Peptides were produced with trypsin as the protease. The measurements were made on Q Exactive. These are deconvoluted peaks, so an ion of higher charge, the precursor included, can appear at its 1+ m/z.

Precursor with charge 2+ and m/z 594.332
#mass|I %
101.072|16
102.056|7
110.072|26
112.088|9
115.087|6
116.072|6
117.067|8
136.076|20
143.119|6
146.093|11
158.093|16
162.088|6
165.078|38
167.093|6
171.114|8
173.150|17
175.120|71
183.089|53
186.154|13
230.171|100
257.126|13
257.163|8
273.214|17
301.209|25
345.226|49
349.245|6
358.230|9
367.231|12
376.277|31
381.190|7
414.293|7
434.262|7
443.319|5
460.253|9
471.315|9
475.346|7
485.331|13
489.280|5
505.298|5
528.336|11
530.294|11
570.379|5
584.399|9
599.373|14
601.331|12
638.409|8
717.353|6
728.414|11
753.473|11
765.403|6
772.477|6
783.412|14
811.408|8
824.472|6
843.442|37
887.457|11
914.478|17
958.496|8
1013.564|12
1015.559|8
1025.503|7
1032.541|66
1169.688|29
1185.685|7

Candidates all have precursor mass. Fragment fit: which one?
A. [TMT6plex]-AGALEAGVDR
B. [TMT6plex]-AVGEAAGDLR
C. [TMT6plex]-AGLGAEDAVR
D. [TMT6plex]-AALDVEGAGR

Best fit: C
b and y ions matched to peaks: 5 for A, 6 for B, 13 for C and 5 for D.

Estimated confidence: 0.99
Interpreted peaks: intact tag at 230.171, y1+ at 175.120, y3+ at 345.226, b7+ at 843.442, b1+ at 301.209, a1+ at 273.214, b8+ at 914.478, y1-NH3+ at 158.093, b5+ at 599.373, b4+ at 528.336, b6+ at 728.414, y9+ at 887.457, immonium R-NH3 at 112.088, b3+ at 471.315, y4+ at 460.253, b2+ at 358.230, y2-NH3+ at 257.163, immonium E at 102.056, y7+ at 717.353, a3+ at 443.319